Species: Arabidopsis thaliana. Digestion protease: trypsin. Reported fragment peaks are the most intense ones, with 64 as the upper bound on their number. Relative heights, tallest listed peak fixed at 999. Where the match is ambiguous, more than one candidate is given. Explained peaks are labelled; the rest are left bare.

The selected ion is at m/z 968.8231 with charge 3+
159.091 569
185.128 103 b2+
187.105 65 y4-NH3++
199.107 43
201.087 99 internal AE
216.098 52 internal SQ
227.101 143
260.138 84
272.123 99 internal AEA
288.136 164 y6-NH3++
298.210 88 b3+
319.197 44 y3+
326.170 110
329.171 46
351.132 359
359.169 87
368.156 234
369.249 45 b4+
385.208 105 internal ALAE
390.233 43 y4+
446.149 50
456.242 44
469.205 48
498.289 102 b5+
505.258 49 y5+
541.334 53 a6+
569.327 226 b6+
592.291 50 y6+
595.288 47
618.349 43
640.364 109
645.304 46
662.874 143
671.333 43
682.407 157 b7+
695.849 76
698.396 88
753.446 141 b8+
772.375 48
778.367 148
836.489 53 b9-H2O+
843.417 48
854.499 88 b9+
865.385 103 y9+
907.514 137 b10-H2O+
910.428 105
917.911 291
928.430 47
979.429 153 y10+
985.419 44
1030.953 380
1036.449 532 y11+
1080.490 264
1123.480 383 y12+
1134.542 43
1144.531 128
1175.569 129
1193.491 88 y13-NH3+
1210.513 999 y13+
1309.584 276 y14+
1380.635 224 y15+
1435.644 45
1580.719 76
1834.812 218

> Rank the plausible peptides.
  LALAEALATALSQAAEAVSSGNSDASDATAK, 99%

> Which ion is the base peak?
The signal at m/z 1210.513 corresponds to y13+, namely the last 13 residues (SSGNSDASDATAK), charge 1+.

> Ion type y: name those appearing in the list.
y3, y4, y5, y6, y9, y10, y11, y12, y13, y14 and y15.